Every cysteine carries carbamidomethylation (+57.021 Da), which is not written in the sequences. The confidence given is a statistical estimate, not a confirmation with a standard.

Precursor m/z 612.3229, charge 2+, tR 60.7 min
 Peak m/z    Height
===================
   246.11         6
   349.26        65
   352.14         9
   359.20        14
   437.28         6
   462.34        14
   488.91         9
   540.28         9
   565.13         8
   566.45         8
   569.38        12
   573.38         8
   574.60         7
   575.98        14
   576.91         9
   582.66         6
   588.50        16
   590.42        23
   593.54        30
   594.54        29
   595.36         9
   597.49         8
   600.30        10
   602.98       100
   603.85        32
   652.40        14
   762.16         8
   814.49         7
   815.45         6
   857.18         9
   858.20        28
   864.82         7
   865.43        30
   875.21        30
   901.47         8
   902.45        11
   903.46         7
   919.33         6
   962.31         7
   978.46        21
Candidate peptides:
* NMLGSQMLPAR[Label:13C(6)] (confidence 99%)
Monoisotopic mass: 1222.6258 Da; Precursor mass error: +4.5 ppm; Backbone bonds with an ion: 5 of 10; Source protein: WD repeat-containing protein 18 (Wdr18, Q4VBE8); Location: 390-400; Organism: Mus musculus; Observed mass: 1222.631 Da; Stretches of unproven order: N1-M2, G4-Q6, P9-R11
Peak annotations: 246.11 b2, 349.26 y3, 359.20 b3, 462.34 y4, 593.54 y5, 602.98 precursor-H2O++, 762.16 b7, 865.43 y8, 875.21 b8, 978.46 y9

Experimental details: Sampled organism(s): Mus musculus. Conditions of this sample: strain: TtT/GF; material: cultured cells; silac mix: vehicle (light) and SB431542 TGFβ receptor I inhibitor (heavy); fraction: fraction 20. The digesting enzyme was trypsin. Source instrument: LTQ Orbitrap. MS2 resolution: low (0.5 m/z tolerance).